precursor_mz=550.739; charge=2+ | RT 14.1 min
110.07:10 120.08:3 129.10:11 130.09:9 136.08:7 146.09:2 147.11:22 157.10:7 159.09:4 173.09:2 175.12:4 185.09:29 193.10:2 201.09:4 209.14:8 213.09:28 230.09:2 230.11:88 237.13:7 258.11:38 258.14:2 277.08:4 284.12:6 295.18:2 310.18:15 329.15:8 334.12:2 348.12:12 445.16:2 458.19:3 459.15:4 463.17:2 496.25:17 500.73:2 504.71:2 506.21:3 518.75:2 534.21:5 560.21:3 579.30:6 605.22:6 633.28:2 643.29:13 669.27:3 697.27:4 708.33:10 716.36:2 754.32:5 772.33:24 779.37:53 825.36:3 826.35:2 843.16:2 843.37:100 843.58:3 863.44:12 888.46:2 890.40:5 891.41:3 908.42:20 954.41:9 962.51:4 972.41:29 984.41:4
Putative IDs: {"(cam)-AEAEM(ox)WYK": "80%"}
Precursor neutral mass: 1099.463 Da
What each peak is: y1-H2O at 129.10 | y1-NH3 at 130.09 | imm. Y at 136.08 | y1 at 147.11 | imm. W at 159.09 | int. EA-CO at 173.09 | int. EA at 201.09 | a2 at 230.11 | b2 at 258.11 | int. EM(ox) at 277.08 | y2 at 310.18 | b3 at 329.15 | int. M(ox)W at 334.12 | int. AEM(ox) at 348.12 | int. EM(ox)W-H2O at 445.16 | b4 at 458.19 | int. EM(ox)W at 463.17 | y3 at 496.25 | int. AEM(ox)W at 534.21 | y4-CH4SO at 579.30 | b5 at 605.22 | y4 at 643.29 | y5-CH4SO at 708.33 | y5-H2O at 754.32 | y5 at 772.33 | y6-CH4SO at 779.37 | y6-H2O at 825.36 | y6-NH3 at 826.35 | y6 at 843.37 | y7-CH4SO at 908.42 | y7-H2O at 954.41 | y7 at 972.41

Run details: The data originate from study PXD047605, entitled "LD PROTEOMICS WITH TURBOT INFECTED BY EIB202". Organism of origin: Scophthalmus maximus. Sample conditions: material: liver lipid droplets; time: 48 hours post-injection; treatment: PBS injection (control). Protease for the digest: trypsin. Setup: Q Exactive HF, HCD.